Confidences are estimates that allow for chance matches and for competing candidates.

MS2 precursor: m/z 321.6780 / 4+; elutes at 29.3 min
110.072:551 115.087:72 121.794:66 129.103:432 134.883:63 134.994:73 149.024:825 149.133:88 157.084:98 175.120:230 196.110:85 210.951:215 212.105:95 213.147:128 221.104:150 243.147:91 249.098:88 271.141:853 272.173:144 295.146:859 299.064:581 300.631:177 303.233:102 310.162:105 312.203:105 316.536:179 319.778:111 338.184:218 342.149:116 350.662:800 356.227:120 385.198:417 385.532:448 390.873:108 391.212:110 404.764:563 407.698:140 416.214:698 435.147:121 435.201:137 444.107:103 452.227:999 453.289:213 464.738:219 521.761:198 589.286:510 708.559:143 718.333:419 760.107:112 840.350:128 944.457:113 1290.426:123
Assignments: 110.072 imm H | 175.120 y1 | 212.105 int GGP | 243.147 int KGG | 295.146 y4^2 | 310.162 y7^3 | 338.184 y2 | 350.662 y5-H2O^2 | 356.227 b4 | 390.873 y10^3 | 407.698 y6-NH3^2 | 416.214 y6^2 | 435.201 y3-NH3 | 452.227 y3 | 453.289 b5 | 464.738 y7^2 | 521.761 y9^2 | 589.286 y4 | 718.333 y5
Match: IKGGPLEHNYR (confidence 99%)
Modifications: none
Precursor mass error: +3.6 ppm
Explained intensity: 48%
Bond coverage: 9 of 10
Protein: Carbonic anhydrase 5B, mitochondrial (CA5B, Q9Y2D0)
Protein's organism: Homo sapiens
Order taken from the database: none

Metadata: Sample from Homo sapiens. How were the ions fragmented? By HCD.